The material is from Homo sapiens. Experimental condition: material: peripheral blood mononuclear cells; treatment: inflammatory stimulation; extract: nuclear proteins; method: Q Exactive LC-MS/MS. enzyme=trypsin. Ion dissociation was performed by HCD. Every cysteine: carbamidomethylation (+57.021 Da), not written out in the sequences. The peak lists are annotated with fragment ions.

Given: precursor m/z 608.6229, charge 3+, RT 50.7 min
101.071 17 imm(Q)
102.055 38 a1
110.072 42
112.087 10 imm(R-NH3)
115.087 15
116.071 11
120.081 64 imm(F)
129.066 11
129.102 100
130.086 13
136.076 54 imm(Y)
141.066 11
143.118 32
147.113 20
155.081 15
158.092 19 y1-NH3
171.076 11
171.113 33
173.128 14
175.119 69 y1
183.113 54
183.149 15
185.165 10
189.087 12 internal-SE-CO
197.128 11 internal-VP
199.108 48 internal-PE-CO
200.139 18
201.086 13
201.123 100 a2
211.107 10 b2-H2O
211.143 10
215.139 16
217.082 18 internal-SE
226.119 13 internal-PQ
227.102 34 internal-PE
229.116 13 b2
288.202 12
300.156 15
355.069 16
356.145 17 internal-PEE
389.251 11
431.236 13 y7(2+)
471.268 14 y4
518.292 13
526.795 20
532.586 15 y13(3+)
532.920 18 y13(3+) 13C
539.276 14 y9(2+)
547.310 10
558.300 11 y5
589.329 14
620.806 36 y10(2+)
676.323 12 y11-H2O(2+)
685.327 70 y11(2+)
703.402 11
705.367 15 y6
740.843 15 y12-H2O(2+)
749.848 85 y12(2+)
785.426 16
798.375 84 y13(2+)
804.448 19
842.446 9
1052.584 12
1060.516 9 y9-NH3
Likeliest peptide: EVPEEYSERFSPQAR, firm
Molecular formula: C79H118N22O28
Share of listed intensity explained: 60%
Taxon: Homo sapiens
Measured neutral mass: 1822.847 Da
Order taken from the database: E1-V2, S7-E8, P12-A14